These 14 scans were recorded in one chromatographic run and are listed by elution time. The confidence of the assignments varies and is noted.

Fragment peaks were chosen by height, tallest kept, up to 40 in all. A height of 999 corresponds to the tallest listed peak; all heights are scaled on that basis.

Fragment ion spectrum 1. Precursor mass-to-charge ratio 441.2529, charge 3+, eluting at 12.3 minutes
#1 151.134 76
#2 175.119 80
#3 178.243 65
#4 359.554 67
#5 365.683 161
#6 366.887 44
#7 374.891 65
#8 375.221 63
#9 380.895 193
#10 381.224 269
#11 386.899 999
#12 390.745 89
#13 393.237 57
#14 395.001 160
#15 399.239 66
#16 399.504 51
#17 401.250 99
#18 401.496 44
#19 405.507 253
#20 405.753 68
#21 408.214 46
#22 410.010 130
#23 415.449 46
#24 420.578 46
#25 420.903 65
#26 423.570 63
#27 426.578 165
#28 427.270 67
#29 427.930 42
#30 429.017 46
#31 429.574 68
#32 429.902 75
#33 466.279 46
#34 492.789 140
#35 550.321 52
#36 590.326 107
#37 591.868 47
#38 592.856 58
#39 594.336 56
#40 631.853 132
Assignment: RRVNTTQKRY
Estimated confidence: 90%
Modified residues: none
Theoretical neutral mass: 1320.7375 Da
Observed mass: 1320.737 Da
Fragment ions:
y3 466.279
b8 2+ 492.789
y4 594.336

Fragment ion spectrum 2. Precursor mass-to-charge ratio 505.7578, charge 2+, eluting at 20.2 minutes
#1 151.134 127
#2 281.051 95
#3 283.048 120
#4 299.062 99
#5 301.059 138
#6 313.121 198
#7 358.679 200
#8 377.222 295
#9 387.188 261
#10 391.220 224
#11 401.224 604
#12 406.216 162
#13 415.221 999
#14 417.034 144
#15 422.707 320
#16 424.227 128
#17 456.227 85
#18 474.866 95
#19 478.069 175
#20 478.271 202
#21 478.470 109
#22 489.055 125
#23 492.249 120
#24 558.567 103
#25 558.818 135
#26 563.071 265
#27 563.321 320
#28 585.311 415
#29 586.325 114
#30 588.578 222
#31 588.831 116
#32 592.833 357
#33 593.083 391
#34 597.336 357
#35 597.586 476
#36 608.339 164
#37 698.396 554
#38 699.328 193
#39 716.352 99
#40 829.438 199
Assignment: GRKGADIMY
Estimated confidence: 90%
Modified residues: none
Theoretical neutral mass: 1009.5015 Da
Observed mass: 1009.501 Da
Fragment ions:
y2 313.121
b8-H2O 2+ 406.216
b8 2+ 415.221
b6 585.311
b7 698.396
b8 829.438

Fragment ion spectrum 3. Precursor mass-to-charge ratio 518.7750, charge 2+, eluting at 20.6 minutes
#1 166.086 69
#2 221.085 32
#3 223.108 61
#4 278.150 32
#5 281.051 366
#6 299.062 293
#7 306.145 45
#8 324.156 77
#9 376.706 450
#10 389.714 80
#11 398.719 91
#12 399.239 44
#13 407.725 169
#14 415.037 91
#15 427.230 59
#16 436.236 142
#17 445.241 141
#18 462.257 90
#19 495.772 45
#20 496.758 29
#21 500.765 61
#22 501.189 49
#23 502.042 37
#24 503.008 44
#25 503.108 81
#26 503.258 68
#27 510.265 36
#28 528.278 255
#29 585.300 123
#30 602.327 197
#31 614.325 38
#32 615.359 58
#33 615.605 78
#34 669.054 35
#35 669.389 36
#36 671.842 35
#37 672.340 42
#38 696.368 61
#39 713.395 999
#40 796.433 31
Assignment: RELEGKTGF
Estimated confidence: 99%
Modified residues: none
Theoretical neutral mass: 1035.5349 Da
Observed mass: 1035.535 Da
Fragment ions:
y1 166.086
y2 223.108
y3-H2O 306.145
y3 324.156
b7-H2O 2+ 398.719
b3 399.239
b7 2+ 407.725
b8-H2O 2+ 427.230
b8 2+ 436.236
precursor-NH3 2+ 510.265
b4 528.278
b5 585.300
b6-NH3 696.368
b6 713.395
b7-H2O 796.433

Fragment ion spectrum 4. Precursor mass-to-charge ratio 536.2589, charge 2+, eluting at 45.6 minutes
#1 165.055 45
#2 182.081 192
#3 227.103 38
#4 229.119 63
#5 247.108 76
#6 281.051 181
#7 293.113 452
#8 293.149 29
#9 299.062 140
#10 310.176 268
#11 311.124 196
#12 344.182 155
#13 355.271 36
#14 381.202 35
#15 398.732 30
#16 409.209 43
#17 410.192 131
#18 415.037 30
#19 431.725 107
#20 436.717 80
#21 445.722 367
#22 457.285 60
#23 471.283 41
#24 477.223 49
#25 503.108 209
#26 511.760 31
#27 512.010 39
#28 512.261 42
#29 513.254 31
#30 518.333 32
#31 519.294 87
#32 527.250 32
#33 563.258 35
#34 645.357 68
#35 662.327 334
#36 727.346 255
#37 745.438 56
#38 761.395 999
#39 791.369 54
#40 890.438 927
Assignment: SRGDFVVEY
Estimated confidence: 99%
Modified residues: none
Theoretical neutral mass: 1070.5033 Da
Observed mass: 1070.503 Da
Fragment ions:
y1 182.081
internal-VE 229.119
y2-H2O 293.113
y2 311.124
b7 2+ 381.202
y3 410.192
b8-H2O 2+ 436.717
b8 2+ 445.722
precursor-H2O 2+ 527.250
b5 563.258
b6 662.327
b7 761.395
b8 890.438

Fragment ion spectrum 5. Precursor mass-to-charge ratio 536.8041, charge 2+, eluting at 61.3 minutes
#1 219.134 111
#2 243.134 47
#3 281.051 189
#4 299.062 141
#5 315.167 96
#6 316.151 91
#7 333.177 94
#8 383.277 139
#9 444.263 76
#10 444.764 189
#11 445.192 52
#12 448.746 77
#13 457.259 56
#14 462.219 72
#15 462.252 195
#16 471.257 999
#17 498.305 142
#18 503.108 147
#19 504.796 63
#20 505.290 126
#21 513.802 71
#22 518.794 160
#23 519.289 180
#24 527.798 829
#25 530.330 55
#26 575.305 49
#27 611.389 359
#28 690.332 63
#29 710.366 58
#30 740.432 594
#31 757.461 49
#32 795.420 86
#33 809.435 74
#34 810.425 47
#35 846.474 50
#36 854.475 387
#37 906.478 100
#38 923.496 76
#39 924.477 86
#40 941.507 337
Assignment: RLLDLENSL
Estimated confidence: 99%
Modified residues: none
Theoretical neutral mass: 1071.5924 Da
Observed mass: 1071.594 Da
Fragment ions:
y2 219.134
internal-LE 243.134
y3-H2O 315.167
y3-NH3 316.151
y3 333.177
b3 383.277
y4-NH3 445.192
y4 462.219
b8-H2O 2+ 462.252
b8 2+ 471.257
b4 498.305
precursor-H2O 2+ 527.798
y5 575.305
b5 611.389
y6 690.332
b6 740.432
b7 854.475
b8-H2O 923.496
b8-NH3 924.477
b8 941.507

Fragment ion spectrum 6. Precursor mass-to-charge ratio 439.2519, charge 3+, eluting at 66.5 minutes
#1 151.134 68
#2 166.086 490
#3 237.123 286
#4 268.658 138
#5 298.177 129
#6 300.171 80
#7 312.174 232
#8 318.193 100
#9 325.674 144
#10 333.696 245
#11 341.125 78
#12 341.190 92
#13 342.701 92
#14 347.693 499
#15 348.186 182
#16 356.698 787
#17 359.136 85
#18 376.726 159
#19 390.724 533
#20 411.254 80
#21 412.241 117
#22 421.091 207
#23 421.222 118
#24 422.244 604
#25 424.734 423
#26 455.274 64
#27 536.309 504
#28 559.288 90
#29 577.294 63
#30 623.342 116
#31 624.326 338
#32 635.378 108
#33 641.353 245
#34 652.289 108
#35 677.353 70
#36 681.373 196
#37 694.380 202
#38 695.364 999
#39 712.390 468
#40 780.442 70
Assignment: TRFYLVFEKL
Estimated confidence: 60%
Observed mass: 1314.734 Da
Fragment ions:
y4 2+ 268.658
y5 2+ 318.193
b5 2+ 341.190
b6 2+ 390.724
y4 536.309
y5 635.378
b5 681.373
b6 780.442

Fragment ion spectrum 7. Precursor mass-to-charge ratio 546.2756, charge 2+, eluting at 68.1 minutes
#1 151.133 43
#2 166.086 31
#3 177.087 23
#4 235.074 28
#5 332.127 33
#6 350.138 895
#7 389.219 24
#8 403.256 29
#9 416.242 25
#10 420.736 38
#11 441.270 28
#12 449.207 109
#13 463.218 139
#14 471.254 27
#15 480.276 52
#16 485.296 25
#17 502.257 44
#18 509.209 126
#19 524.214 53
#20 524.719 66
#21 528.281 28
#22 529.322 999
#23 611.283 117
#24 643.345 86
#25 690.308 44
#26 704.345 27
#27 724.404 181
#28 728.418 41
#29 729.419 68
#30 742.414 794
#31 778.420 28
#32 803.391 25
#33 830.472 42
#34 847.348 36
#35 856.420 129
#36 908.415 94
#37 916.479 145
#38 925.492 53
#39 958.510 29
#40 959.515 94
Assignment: ILWETVPSM[+15.9949]
Estimated confidence: 90%
Modified residues: oxidation on M9
Theoretical neutral mass: 1090.5369 Da
Observed mass: 1090.537 Da
Fragment ions:
y2-H2O 235.074
y3-H2O 332.127
y3 350.138
y4 449.207
b5 643.345
b6-H2O 724.404
b6 742.414

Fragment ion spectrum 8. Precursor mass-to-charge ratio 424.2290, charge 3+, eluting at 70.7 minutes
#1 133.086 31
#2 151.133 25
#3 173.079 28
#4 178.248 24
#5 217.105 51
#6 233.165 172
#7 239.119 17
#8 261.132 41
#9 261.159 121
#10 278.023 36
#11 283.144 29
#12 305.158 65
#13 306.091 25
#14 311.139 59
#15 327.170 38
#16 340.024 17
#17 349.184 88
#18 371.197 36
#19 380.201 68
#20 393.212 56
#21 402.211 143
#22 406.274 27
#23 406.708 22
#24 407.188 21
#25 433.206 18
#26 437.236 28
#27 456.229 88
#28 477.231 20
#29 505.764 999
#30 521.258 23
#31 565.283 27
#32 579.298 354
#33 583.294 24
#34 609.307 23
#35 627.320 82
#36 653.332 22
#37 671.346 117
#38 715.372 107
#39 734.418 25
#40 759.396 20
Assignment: IFVFGFRTHF
Estimated confidence: 90%
Modified residues: none
Theoretical neutral mass: 1269.6659 Da
Observed mass: 1269.665 Da
Fragment ions:
a2 233.165
b2 261.159
y7 2+ 456.229
y8 2+ 505.764
y9 2+ 579.298

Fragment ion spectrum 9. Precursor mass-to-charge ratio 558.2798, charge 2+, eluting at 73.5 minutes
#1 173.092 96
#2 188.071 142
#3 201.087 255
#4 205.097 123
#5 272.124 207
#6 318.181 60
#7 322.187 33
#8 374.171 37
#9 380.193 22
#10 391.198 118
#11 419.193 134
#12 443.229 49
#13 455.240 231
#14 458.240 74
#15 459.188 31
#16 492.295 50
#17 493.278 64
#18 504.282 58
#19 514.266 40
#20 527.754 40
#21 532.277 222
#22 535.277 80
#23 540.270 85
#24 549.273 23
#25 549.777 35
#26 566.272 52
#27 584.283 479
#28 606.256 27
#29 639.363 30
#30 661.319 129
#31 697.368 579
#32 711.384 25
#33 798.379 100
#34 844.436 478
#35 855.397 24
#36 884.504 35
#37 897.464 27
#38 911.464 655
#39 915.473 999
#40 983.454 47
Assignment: AEAFLEHLW
Estimated confidence: 99%
Modified residues: none
Theoretical neutral mass: 1114.5447 Da
Observed mass: 1114.545 Da
Fragment ions:
a2 173.092
b2 201.087
y1 205.097
b3 272.124
y2 318.181
internal-LEH 380.193
a4 391.198
b4 419.193
y3 455.240
y7 2+ 458.240
internal-LEHL 493.278
a5 504.282
b5-H2O 514.266
b5 532.277
precursor-H2O 2+ 549.273
y4-H2O 566.272
y4 584.283
b6 661.319
y5 697.368
b7 798.379
y6 844.436
y7-H2O 897.464
b8 911.464
y7 915.473

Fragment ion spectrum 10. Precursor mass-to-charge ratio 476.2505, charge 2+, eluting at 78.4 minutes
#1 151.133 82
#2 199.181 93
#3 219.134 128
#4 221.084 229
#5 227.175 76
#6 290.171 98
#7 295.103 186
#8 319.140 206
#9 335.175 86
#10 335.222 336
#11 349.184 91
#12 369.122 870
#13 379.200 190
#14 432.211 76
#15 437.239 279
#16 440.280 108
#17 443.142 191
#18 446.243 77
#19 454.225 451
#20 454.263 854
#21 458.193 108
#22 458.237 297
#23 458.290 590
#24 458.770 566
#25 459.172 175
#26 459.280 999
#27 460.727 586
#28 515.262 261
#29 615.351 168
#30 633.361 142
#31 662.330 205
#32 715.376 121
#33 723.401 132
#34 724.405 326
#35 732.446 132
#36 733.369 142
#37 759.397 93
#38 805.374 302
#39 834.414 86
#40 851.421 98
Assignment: NGFPVFATV
Estimated confidence: 99%
Modified residues: none
Theoretical neutral mass: 950.4862 Da
Observed mass: 950.486 Da
Fragment ions:
y2 219.134
y3 290.171
b3 319.140
y4 437.239
b5 515.262
y6-H2O 615.351
y6 633.361
b6 662.330
b7 733.369
b8 834.414

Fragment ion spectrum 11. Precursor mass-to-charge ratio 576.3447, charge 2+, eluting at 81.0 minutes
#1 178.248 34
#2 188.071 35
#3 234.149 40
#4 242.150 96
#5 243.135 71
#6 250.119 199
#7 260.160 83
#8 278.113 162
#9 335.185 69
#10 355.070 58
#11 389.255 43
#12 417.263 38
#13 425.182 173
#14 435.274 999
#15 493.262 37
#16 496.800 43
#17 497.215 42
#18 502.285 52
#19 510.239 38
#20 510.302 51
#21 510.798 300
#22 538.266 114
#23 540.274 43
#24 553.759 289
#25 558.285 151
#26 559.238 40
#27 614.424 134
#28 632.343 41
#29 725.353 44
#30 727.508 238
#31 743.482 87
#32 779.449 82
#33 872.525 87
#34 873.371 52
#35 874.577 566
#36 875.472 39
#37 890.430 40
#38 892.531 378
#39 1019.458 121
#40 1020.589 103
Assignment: NYFLKIIQL
Estimated confidence: 99%
Modified residues: none
Theoretical neutral mass: 1150.6750 Da
Observed mass: 1150.675 Da
Fragment ions:
y2-H2O 242.150
y2-NH3 243.135
a2 250.119
y2 260.160
b2 278.113
internal-FLK 389.255
b3 425.182
b8-NH3 2+ 502.285
b8 2+ 510.798
b4 538.266
y5 614.424
y6 727.508
b6 779.449
y7 874.577
b7 892.531
b8 1020.589

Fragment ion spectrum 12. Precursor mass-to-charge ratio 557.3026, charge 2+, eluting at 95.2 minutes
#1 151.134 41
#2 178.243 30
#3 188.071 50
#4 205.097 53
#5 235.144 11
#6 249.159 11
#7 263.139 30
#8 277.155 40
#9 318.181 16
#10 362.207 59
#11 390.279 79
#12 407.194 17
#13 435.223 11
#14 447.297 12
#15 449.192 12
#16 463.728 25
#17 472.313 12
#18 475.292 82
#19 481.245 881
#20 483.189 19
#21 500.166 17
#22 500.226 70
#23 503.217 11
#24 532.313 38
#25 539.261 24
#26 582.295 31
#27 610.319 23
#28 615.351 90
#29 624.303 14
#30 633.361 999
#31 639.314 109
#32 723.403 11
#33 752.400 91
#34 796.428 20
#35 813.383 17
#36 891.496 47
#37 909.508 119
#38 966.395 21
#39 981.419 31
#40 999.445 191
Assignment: VYVLGTYLW
Estimated confidence: 99%
Modified residues: none
Theoretical neutral mass: 1112.5906 Da
Observed mass: 1112.591 Da
Fragment ions:
y1 205.097
a2 235.144
internal-YL-CO 249.159
b2 263.139
internal-YL 277.155
y2 318.181
b3 362.207
internal-LGTY 435.223
a4 447.297
b4 475.292
y3 481.245
b5 532.313
y4 582.295
b6-H2O 615.351
b6 633.361
y5 639.314
y6 752.400
b7 796.428
b8-H2O 891.496
b8 909.508

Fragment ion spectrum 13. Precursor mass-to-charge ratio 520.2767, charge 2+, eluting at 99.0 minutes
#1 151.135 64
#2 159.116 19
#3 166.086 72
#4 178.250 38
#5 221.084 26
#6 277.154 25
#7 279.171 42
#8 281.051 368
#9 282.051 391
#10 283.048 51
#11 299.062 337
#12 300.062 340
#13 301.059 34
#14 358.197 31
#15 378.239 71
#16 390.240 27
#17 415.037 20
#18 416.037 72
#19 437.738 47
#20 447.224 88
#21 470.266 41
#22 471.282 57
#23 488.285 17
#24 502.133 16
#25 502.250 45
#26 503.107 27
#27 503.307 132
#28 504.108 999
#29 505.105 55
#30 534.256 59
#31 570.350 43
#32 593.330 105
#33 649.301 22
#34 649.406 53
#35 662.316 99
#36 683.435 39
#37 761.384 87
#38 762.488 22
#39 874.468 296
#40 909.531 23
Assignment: AFDLSQVLF
Estimated confidence: 99%
Modified residues: none
Theoretical neutral mass: 1038.5386 Da
Observed mass: 1038.539 Da
Fragment ions:
y1 166.086
y2 279.171
y3 378.239
b4 447.224
y4-H2O 488.285
b5 534.256
y5 593.330
b6 662.316
b7 761.384
b8 874.468

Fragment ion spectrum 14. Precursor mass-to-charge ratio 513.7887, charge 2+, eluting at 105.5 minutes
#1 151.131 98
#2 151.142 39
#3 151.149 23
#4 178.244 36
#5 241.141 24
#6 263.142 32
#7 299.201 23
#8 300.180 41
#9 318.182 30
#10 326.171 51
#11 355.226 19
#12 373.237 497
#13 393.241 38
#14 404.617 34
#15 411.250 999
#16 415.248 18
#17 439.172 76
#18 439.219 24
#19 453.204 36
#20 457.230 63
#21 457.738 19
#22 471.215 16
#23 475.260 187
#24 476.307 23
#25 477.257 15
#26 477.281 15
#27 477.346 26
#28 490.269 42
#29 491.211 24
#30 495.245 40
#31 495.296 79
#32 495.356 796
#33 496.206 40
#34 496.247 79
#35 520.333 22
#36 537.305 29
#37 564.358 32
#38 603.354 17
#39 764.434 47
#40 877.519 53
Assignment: YLFLGGILM
Estimated confidence: 85%
Modified residues: none
Theoretical neutral mass: 1025.5620 Da
Observed mass: 1025.563 Da
Fragment ions:
y2 263.142
y5 490.269
b4 537.305
y6 603.354
b7 764.434
b8 877.519

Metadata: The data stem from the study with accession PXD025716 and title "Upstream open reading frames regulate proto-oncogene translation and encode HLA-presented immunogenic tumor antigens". The sample derives from Homo sapiens. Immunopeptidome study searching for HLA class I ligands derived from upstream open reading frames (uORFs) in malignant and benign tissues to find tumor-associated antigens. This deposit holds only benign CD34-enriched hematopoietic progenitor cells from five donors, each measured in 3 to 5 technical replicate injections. Recorded for this sample: material: CD34-enriched hematopoietic progenitor cells from mobilized blood; clinical group: benign (no hematological malignancy); extract: HLA class I peptides (W6/32 immunoaffinity); method: nano-LC-MS/MS, Orbitrap Fusion Lumos, CID, positive. Digestion protocol: none (no protease). Fragmentation used: CID.